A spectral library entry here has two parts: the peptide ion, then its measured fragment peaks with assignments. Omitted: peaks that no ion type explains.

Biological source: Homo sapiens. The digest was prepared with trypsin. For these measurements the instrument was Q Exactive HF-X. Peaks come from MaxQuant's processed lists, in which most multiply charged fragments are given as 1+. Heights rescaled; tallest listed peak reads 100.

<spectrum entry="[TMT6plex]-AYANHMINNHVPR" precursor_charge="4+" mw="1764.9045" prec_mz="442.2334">
<MZ>104.053 110.072 136.076 158.093 175.119 230.171 254.654 255.146 269.108 272.173 273.213 301.208 371.241 436.277 464.272 508.300 535.310 621.358 649.353 719.360 736.387 758.417 769.385 786.412 849.472 900.426 917.452 1144.579</MZ>
<intensity>6 100 6 3 28 20 6 8 3 42 4 14 19 4 15 5 13 3 30 5 6 10 25 31 3 5 8 3</intensity>
<assignment>"imm(M)" "imm(H)" "imm(Y)" "y1-NH3" "y1" "whole tag" "y4^2" "y2-NH3" "internal HM" "y2" "a1" "b1" "y3" "a2" "b2" "y4" "b3" "a4" "b4" "y6-NH3" "y6" "a5" "b5-NH3" "b5" "y7" "b6-NH3" "b6" "b8"</assignment>
</spectrum>
Confidence: 0.99

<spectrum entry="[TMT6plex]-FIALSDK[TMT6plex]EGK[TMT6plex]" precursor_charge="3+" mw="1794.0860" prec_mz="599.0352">
<MZ>120.081 230.171 349.245 376.277 377.240 433.298 490.324 561.362 876.506 919.600 1305.782 1418.867 1795.105</MZ>
<intensity>9 100 11 18 23 9 12 11 10 23 10 8 50</intensity>
<assignment>"imm(F)" "whole tag" "a1" "y1" "b1" "y2" "b2" "b3" "b6" "y4" "y8" "y9" "p"</assignment>
</spectrum>
Confidence: 0.99

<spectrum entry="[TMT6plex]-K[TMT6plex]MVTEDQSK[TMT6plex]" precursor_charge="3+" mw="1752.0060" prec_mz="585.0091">
<MZ>230.171 376.277 409.273 463.309 559.435 574.340 587.430 591.368 690.475 706.395 718.470 835.437 918.585 936.487 1019.634 1047.630</MZ>
<intensity>100 24 12 30 20 12 30 31 32 17 47 10 15 8 16 17</intensity>
<assignment>"whole tag" "y1" "b3^2" "y2" "a1" "y3-NH3" "b1" "y3" "a2" "y4" "b2" "y5" "b4" "y6" "a5" "b5"</assignment>
</spectrum>
Confidence: 0.99

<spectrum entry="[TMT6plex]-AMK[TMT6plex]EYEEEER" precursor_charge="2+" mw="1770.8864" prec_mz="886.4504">
<MZ>175.120 230.171 273.213 301.208 304.163 433.205 562.249 854.356 918.551 1081.617 1210.657 1211.660 1339.702</MZ>
<intensity>98 100 20 29 78 23 23 10 16 13 14 15 13</intensity>
<assignment>"y1" "whole tag" "a1" "b1" "y2" "y3" "y4" "y6" "b4" "b5" "b6" "b6+i" "b7"</assignment>
</spectrum>
Confidence: 0.99